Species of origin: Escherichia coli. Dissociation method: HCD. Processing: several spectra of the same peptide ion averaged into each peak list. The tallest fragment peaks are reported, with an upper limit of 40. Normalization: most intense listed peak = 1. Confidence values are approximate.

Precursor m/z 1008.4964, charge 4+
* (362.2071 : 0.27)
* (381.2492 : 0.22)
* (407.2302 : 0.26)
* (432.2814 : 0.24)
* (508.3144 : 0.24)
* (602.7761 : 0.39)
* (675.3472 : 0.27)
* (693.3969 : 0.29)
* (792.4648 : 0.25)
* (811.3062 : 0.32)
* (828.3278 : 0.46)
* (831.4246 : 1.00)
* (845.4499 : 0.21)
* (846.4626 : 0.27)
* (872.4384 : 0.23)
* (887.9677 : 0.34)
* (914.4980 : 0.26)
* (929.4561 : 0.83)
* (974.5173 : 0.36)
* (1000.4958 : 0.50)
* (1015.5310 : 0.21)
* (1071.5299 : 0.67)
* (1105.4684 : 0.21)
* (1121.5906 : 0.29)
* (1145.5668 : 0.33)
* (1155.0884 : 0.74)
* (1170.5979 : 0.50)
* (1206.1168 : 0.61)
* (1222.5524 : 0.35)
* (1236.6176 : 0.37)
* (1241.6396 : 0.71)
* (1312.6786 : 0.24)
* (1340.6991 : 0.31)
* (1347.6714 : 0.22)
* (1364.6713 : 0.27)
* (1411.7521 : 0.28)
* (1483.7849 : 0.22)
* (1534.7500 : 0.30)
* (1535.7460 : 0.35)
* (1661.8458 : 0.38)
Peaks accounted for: 432.2814 (y4) | 1155.0884 (y21++) | 1312.6786 (y24++) | 811.3062 (b8-H2O)
Top candidate: MAGAGN(deam)YYPPTVLAN(deam)VTPEMTAFREEMFGPVAAITIAK
Conf.: possible